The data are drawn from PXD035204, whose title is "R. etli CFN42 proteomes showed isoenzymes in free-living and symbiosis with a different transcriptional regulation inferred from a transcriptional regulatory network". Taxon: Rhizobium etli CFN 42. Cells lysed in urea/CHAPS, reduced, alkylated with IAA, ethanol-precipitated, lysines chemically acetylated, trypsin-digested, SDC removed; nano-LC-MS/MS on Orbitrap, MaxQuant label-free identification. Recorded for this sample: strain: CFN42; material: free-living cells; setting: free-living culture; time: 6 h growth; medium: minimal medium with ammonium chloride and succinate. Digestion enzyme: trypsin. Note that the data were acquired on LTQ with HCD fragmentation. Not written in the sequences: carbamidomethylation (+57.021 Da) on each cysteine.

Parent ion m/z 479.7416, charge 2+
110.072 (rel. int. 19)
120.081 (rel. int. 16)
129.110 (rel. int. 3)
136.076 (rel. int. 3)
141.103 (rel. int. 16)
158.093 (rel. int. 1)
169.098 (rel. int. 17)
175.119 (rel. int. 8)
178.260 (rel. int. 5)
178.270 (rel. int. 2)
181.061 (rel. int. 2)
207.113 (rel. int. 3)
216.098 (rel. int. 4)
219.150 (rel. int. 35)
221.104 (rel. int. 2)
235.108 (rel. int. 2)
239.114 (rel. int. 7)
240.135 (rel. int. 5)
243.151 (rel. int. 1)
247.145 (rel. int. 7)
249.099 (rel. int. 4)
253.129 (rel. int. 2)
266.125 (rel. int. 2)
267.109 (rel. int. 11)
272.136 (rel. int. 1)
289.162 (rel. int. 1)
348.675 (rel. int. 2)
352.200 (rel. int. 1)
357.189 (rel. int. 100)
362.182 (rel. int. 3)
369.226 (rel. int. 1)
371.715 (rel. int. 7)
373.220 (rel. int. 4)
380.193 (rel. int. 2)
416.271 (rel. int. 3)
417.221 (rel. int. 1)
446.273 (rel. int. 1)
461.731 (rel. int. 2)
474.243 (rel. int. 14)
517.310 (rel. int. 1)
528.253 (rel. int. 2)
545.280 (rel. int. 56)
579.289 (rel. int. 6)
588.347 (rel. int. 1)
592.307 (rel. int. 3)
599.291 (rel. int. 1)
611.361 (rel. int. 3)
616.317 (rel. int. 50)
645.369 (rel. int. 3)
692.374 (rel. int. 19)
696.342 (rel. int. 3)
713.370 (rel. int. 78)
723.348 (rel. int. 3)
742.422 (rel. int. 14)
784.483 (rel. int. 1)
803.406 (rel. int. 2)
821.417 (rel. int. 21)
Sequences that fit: {"HEIFQER": "near certain"}
Modified residues: none
Formula: C42H63N13O13
Calculated mass: 957.4668 Da
Precursor mass error: +1.9 ppm
Share of listed intensity explained: 20%
Cleavages seen: 4 of 6
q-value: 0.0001
Precursor neutral mass: 957.469 Da
Order taken from the database: F4-E6
Fragment matches: 110.07 (imm H) | 120.08 (imm F) | 158.09 (y1-NH3) | 175.12 (y1) | 239.11 (a2) | 249.10 (b2-H2O) | 267.11 (b2) | 352.20 (a3) | 362.18 (b3-H2O) | 380.19 (b3) | 579.29 (y4) | 692.37 (y5) | 803.41 (y6-H2O) | 821.42 (y6)